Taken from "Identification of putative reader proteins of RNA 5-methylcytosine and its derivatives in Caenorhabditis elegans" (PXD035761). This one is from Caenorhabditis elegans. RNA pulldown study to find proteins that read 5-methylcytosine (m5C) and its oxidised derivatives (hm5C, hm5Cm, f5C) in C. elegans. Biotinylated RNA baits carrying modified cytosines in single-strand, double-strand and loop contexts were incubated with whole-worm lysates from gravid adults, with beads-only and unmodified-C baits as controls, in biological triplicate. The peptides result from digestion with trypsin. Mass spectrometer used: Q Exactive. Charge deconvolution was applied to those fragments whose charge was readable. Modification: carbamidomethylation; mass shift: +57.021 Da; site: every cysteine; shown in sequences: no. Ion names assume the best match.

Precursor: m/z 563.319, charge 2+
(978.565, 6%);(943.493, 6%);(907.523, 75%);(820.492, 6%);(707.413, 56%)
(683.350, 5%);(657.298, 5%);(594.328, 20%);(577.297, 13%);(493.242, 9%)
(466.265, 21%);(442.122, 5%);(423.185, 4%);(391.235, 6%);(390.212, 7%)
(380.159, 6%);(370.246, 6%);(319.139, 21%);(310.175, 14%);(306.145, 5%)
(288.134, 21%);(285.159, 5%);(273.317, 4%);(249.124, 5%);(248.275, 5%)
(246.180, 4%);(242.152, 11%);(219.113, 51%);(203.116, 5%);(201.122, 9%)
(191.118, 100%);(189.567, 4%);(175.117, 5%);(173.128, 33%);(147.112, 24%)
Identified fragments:
| m/z | ion |
|---|---|
| 147.112 | y1 +K |
| 310.175 | y2 +Y |
| 466.265 | y4 +GV |
| 594.328 | y5 +Q |
| 707.413 | y6 +I |
| 820.492 | y7 +I |
| 907.523 | y8 +S |
| 978.565 | y9 +A |
| 219.113 | b2 +FA |
| 306.145 | b3 +S |
| 391.235 | y3-H2O |
| 577.297 | y5-NH3 |
| 288.134 | b3-H2O |
| 191.118 | a2 |
| 173.128 | internal-SI-CO |
| 201.122 | internal-SI |
| 242.152 | internal-IQ |
Top candidate: FASIIQGVYK (99%)
Formula: C54H84N12O14; Calculated monoisotopic mass: 1124.6230 Da; Explained intensity: 81%; Cleavages seen: 8 of 9; Taxon: Caenorhabditis elegans